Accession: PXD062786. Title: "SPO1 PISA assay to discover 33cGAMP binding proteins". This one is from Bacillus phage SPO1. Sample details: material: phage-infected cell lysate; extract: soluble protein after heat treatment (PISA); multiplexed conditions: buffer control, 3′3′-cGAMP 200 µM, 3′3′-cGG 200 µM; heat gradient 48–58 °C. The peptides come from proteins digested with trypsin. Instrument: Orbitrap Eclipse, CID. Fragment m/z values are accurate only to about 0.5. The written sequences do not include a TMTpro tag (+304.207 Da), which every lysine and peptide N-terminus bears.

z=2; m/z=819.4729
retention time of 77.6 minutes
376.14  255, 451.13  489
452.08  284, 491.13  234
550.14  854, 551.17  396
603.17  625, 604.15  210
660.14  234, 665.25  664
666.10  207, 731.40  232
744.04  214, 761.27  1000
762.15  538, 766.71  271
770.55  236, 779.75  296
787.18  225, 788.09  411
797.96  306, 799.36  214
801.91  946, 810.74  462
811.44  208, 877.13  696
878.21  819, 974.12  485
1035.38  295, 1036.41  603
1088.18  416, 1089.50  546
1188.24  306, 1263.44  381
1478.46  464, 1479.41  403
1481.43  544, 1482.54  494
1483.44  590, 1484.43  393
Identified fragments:
- 761.27: b_5
- 550.14: y_2
- 877.13: y_5
- 665.25: y_3
- 603.17: b_3
- 762.15: b_5 13C
- 451.13: y_1
- 810.74: p-H2O(2+)
- 551.17: y_2 13C
- 1035.38: y_7
- 376.14: b_1
- 660.14: b_4
- 604.15: b_3 13C
- 666.10: y_3 13C
Shortlist:
1) ANIGTPDDVK, 0.99
Modifications: only the fixed ones
Elemental formula: C59[13C]14H122N14[15N]4O23
Calculated monoisotopic mass: 1636.9281 Da
Precursor error: +1.9 ppm
Intensity explained: 40%
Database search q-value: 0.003
Neutral mass: 1636.931 Da
Termini: one end was not made by the enzyme